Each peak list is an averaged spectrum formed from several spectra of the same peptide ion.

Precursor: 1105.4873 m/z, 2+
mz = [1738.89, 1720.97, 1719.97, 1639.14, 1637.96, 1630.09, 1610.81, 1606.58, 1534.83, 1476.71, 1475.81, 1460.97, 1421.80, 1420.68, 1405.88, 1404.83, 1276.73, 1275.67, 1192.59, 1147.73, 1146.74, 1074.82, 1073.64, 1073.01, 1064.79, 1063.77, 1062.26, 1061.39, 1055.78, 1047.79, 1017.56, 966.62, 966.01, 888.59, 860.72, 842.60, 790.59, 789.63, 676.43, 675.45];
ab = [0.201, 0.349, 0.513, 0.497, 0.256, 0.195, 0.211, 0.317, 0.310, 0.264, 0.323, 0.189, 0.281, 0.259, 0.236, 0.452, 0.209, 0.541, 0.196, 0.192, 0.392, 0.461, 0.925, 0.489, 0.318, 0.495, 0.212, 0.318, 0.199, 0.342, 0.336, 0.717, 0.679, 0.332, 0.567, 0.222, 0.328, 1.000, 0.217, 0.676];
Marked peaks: 675.45 y(6); 676.43 y(6) 13C; 789.63 y(7); 790.59 y(7) 13C; 860.72 y(15)²⁺; 888.59 y(8); 966.62 y(17)²⁺; 1017.56 y(9); 1146.74 y(10); 1147.73 y(10) 13C; 1275.67 y(11); 1276.73 y(11) 13C; 1404.83 y(12); 1405.88 y(12) 13C; 1421.80 b(12); 1475.81 y(13); 1476.71 y(13) 13C; 1719.97 y(15); 1720.97 y(15) 13C
Putative IDs: {"YDPN[+0.9840]PFAEEEEVNPFANAR": "99%"}
Calculated monoisotopic mass: 2208.9600 Da | Matched intensity: 52% | Species: Arabidopsis thaliana | Order taken from the database: Y1-D2, P3-N4, P5-F6, P14-R19

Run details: Origin (species): Arabidopsis thaliana. Fragmentation used: CID. The fragment scans are low resolution (about ±0.5 m/z).